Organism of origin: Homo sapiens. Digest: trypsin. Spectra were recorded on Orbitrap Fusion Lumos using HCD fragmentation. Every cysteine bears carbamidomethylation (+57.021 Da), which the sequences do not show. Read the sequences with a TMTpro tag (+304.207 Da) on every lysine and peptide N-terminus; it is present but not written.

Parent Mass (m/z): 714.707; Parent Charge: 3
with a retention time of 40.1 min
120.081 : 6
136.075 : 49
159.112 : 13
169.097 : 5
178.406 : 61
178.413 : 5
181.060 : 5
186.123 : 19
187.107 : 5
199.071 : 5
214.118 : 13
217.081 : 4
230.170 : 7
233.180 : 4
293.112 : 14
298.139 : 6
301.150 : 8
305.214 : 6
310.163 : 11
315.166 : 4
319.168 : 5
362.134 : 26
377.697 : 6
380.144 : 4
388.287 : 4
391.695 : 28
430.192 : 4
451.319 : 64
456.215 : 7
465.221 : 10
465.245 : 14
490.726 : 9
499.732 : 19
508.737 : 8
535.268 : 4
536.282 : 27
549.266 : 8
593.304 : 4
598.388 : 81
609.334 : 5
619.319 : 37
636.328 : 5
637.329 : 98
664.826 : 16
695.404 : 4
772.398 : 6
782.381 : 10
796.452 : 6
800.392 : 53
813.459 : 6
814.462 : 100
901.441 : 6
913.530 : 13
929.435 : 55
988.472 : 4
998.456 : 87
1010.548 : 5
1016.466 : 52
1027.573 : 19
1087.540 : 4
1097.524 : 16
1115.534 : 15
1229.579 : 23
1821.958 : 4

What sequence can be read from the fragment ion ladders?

The neutral mass of the precursor (m/z 714.707, 3+) is 2141.099 Da.

y ions: C-terminus first, starting mass water plus a proton (19.018):
y1 451.319: +432.301 = K(+304.21)
y2 598.388: +147.069 = F
y4 814.462: +216.074 = tentatively D + T, or E + S, order unknown
y5 913.530: +99.068 = V
y6 1027.573: +114.043 = N
Delta mass, final y ion to intact peptide (MH+): 1114.53 = a gap, not read here

Start at 1.007 (a proton) and follow the b series from the N-terminus:
b1 465.245: +464.238 = C(+57.02) with the terminal +304.21
b2 536.282: +71.037 = A
b3 637.329: +101.047 = T
b4 800.392: +163.063 = Y
b5 929.435: +129.043 = E
b6 1016.466: +87.031 = S
b7 1115.534: +99.068 = V
b8 1229.579: +114.045 = N

These singly charged ions give only part of the sequence: CATYESVNV(216.074 Da)FK.

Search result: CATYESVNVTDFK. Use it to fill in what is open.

Gap 216.074 -> TD (216.075)
Whole peptide: calculated 2141.096 Da, measured 2141.099.

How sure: firm, 99%
Assignments:
451.319  y1
598.388  y2
814.462  y4
913.530  y5
1027.573  y6
465.245  b1
536.282  b2
637.329  b3
800.392  b4
929.435  b5
1016.466  b6
1115.534  b7
1229.579  b8
695.404  y3-H2O
796.452  y4-H2O
1010.548  y6-NH3
619.319  b3-H2O
782.381  b4-H2O
998.456  b6-H2O
1097.524  b7-H2O
609.334  a3
772.398  a4
901.441  a5
988.472  a6
1087.540  a7
159.112  internal SV-CO
169.097  internal SV-H2O
186.123  internal VN-CO
187.107  internal SV
199.071  internal ES-H2O
214.118  internal VN
217.081  internal ES
293.112  internal YE
301.150  internal SVN
315.166  internal NVT
362.134  internal YES-H2O
380.144  internal YES
430.192  internal ESVN
120.081  immonium F
136.075  immonium Y
305.214  intact tag